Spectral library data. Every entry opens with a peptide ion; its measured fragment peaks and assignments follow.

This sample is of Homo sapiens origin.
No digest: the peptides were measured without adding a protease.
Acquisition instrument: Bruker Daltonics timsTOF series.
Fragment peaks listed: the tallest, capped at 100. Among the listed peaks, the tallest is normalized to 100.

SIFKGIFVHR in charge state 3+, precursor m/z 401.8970
212.761	9	?
214.115	35	?
258.093	27	?
278.118	15	?
297.092	41	?
310.199	29	?
312.175	55	y2
320.335	2	?
333.170	55	?
339.170	19	?
345.189	24	?
348.172	2	?
349.161	39	?
353.221	35	?
358.213	25	?
361.181	18	?
364.704	25	y6^2
369.650	24	?
384.730	37	?
395.210	27	?
411.247	25	y3
412.239	13	?
419.280	28	?
421.225	29	?
424.229	23	?
426.189	16	?
428.761	28	y7^2
432.331	3	?
437.773	2	b8-H2O^2
438.168	2	?
446.268	16	?
451.247	52	?
454.272	26	?
458.279	21	b4-H2O
469.689	27	?
472.465	2	?
501.607	42	?
502.788	23	?
503.433	10	?
506.805	17	?
522.267	26	?
527.450	6	?
528.608	2	?
545.908	32	?
546.349	17	?
548.190	18	?
554.305	47	?
558.315	22	y4
562.122	22	?
579.322	29	?
585.278	37	?
613.270	21	?
616.343	20	?
621.330	14	?
632.414	13	?
636.303	22	?
646.409	14	b6
647.400	3	?
706.365	24	?
716.404	38	?
728.414	100	y6
740.513	2	?
742.489	13	?
746.420	21	?
765.446	21	?
794.463	20	?
856.520	18	y7
868.734	3	?
920.472	20	?
1003.565	82	y8
1124.570	24	?
1569.483	88	?
Chance of being right: 90%

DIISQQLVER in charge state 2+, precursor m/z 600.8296
201.119	1	a2
229.113	1	b2
239.149	1	?
257.117	2	int(QQ)
284.113	1	?
304.157	2	y2
342.197	2	b3
353.180	2	?
390.242	1	?
403.226	4	y3
429.235	3	b4
455.721	1	?
457.236	3	int(ISQQ)
467.283	1	?
476.226	1	?
486.706	8	?
490.235	1	?
513.226	1	?
516.308	14	y4
520.742	1	?
528.279	1	?
538.294	2	?
556.295	4	?
598.379	3	?
620.361	2	?
627.344	2	y5-NH3
640.400	2	?
644.369	24	y5
653.374	2	?
671.372	3	?
673.875	2	?
677.880	3	?
682.361	2	?
685.345	4	b6
693.394	3	?
707.641	2	?
712.143	2	?
714.368	2	?
716.395	1	?
722.317	3	?
725.353	2	?
737.422	2	?
751.387	1	?
754.432	5	y6-H2O
755.401	4	y6-NH3
757.409	2	?
772.423	31	y6
780.399	2	b7-H2O
783.409	2	?
786.310	17	?
797.504	3	?
799.469	2	?
805.318	2	?
806.380	3	?
808.116	1	?
812.418	1	?
825.412	2	?
827.490	3	?
840.412	2	?
841.445	4	y7-H2O
842.433	16	y7-NH3
859.457	100	y7
869.427	2	?
880.392	2	?
889.375	1	?
904.475	1	?
905.482	2	?
908.395	2	?
923.433	2	?
942.424	3	?
944.391	14	?
954.527	2	y8-H2O
955.530	4	y8-NH3
968.408	1	?
970.437	3	?
972.397	5	?
972.546	46	y8
982.530	1	?
991.510	2	?
1042.444	3	?
1043.542	2	?
1070.505	5	?
1095.614	2	?
1137.511	4	?
1181.653	8	?
1184.582	8	?
1194.046	4	?
1199.658	35	?
1201.610	11	?
1354.237	2	?
Chance of being right: 99%

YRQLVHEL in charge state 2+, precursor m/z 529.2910
243.129	4	y2-H2O
261.130	1	?
267.110	3	int(HE)
268.123	1	?
303.139	4	b2-NH3
316.692	1	?
320.167	4	b2
332.014	1	?
362.202	1	?
366.180	1	?
377.221	1	?
385.723	4	?
390.712	1	b6-NH3^2
398.198	14	y3
414.217	1	?
420.230	1	a3
430.239	1	?
431.196	3	b3-NH3
433.225	1	?
438.192	1	?
440.734	1	?
448.224	7	b3
453.241	1	?
466.235	1	?
497.275	3	y4
504.275	2	?
506.287	1	?
511.726	2	?
512.267	4	?
516.281	1	?
522.278	1	?
533.311	10	a4
544.286	3	b4-NH3
560.317	3	?
561.308	24	b4
569.230	1	?
579.325	2	?
610.344	2	y5
617.249	1	?
627.342	2	?
632.382	44	a5
643.356	1	b5-NH3
644.385	3	?
658.400	2	?
660.378	100	b5
661.548	2	?
664.267	1	?
678.362	1	?
701.363	1	?
716.397	1	?
720.379	2	?
738.409	3	y6
752.417	4	?
753.441	3	?
755.426	2	?
760.429	1	?
769.438	29	a6
780.396	2	b6-NH3
797.434	68	b6
806.412	1	?
877.483	1	y7-NH3
898.476	9	a7
909.446	3	b7-NH3
926.470	33	b7
944.484	24	?
946.506	2	?
1039.554	17	?
1057.568	84	prec
1157.992	2	?
Chance of being right: 99%

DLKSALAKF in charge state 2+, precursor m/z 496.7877
189.082	3	?
269.159	7	?
272.161	9	int(SAL)
287.216	3	?
312.516	3	?
315.200	6	?
343.191	11	int(SALA)
355.242	5	?
360.199	4	?
372.246	6	?
382.731	6	y7^2
383.234	13	?
391.216	5	?
400.247	19	int(LKSA)
409.653	5	?
410.250	10	?
414.250	8	b8^2
423.256	6	?
425.303	5	?
425.713	19	?
428.250	7	?
437.246	5	?
439.271	8	y8^2
444.256	18	?
454.294	10	?
470.274	8	?
471.287	39	?
478.296	20	y4
487.305	15	?
513.276	3	?
515.275	24	b5
539.060	9	?
541.320	12	?
543.342	10	?
547.809	12	?
549.108	9	?
549.331	25	y5
586.316	18	?
587.346	15	?
589.362	4	?
591.400	5	?
594.349	31	?
600.374	41	?
610.358	11	b6-H2O
612.364	9	?
617.392	6	?
618.353	29	y6-H2O
628.362	47	b6
636.368	97	y6
640.849	8	?
671.406	21	a7
681.387	21	b7-H2O
688.418	15	?
693.398	5	?
694.418	11	?
699.400	62	b7
717.407	14	?
729.418	12	?
730.363	16	?
739.428	8	?
746.398	10	?
764.460	100	y7
775.944	7	?
777.422	6	?
792.958	4	?
799.505	5	?
802.429	5	?
810.203	4	?
817.448	14	?
821.452	3	?
827.484	14	b8
833.410	3	?
834.807	3	?
845.510	6	?
850.441	6	?
850.998	3	?
855.507	4	?
877.529	3	y8
878.422	12	?
878.482	20	?
889.517	3	?
893.468	3	?
900.534	3	?
904.994	3	?
905.544	13	?
906.517	3	?
938.038	3	?
963.512	21	?
971.575	3	?
974.555	18	?
990.549	3	?
1065.572	14	?
1197.764	46	?
1207.693	18	?
1349.789	7	?
1354.762	11	?
1365.782	17	?
1583.905	7	?
1664.809	8	?
1737.980	10	?
Chance of being right: 99%